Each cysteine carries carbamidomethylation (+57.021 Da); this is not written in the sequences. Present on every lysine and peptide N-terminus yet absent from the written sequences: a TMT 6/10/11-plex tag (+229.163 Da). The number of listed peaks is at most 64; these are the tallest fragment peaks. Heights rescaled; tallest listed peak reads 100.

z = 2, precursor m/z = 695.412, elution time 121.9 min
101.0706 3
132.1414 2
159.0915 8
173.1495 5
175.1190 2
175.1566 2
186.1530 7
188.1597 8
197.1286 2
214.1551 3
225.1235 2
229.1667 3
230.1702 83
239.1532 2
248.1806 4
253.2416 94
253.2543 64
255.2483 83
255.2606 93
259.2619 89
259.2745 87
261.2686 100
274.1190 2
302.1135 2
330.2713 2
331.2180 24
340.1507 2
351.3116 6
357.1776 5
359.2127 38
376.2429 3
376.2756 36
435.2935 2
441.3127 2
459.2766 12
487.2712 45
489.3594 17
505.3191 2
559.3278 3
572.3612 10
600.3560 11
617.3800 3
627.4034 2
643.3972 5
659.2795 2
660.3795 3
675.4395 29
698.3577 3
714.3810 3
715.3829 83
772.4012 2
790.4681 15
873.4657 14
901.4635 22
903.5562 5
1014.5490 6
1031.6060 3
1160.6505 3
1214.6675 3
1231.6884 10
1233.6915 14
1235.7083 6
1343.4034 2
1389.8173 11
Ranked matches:
1) EQIDWIK: 0.99
Modifications: only the fixed ones
Matched intensity: 40%
Bonds covered: 6 of 6
Observed mass: 1388.809 Da
Ions assigned: [(376.2756, "y_1"), (489.3594, "y_2"), (675.4395, "y_3"), (790.4681, "y_4"), (903.5562, "y_5"), (1031.6060, "y_6"), (359.2127, "b_1"), (487.2712, "b_2"), (600.3560, "b_3"), (715.3829, "b_4"), (901.4635, "b_5"), (1014.5490, "b_6"), (698.3577, "b_4-NH3"), (331.2180, "a_1"), (459.2766, "a_2"), (572.3612, "a_3"), (873.4657, "a_5"), (1389.8173, "parent"), (357.1776, "internal-QID"), (101.0706, "Imm-Q"), (159.0915, "Imm-W"), (230.1702, "whole tag")]

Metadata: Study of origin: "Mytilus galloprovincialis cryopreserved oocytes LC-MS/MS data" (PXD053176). Organism of origin: Mytilus galloprovincialis. The sample: material: oocytes; multiplexed conditions: seawater control, DMSO 1.5 M, ethylene glycol 1.5 M, each cryoprotectant with flash freezing or monitored slow freezing; fraction: 4. Digestion enzyme: trypsin. Mass spectrometer used: LTQ Orbitrap Elite.